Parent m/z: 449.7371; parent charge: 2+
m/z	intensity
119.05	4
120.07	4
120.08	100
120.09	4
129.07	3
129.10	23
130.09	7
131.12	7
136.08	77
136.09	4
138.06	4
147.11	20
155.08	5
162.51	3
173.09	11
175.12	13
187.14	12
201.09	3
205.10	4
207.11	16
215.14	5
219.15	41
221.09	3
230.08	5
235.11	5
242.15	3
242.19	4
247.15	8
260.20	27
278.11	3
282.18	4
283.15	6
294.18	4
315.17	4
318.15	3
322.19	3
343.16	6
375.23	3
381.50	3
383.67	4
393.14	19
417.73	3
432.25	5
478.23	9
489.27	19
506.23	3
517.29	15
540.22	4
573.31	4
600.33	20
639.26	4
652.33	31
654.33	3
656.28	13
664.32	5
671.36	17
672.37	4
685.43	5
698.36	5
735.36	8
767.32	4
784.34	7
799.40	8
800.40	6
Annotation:
147.11 y1 +K
260.20 y2 +L
375.23 y3 +D
432.25 y4 +G
489.27 y5 +G
652.33 y6 +Y
799.40 y7 +F
247.15 b2 +VF
129.10 y1-H2O
130.09 y1-NH3
242.19 y2-H2O
219.15 a2
221.09 YG internal
230.08 GGD internal
278.11 YGG internal
343.16 GGDL internal
393.14 YGGD internal
120.08 immonium F
136.08 immonium Y
Match: VFYGGDLK
Match confidence: very strong
Alternative assignments: none found
Modified residues: none
Chemical formula: C43H63N9O12
Theoretical neutral mass: 897.4596 Da
Error: +0.0 ppm
Explained intensity: 60%
Source protein: Matrix-remodeling-associated protein 5 (MXRA5, Q9NR99)
Neutral mass: 897.460 Da
Residues whose order the peaks leave open: none

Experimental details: The sample is from Homo sapiens. Sample conditions: material: urine; method: Orbitrap Exploris 480, FAIMS 3 compensation voltages, 180 min gradient. Digestion: trypsin. Precursors were fragmented using HCD.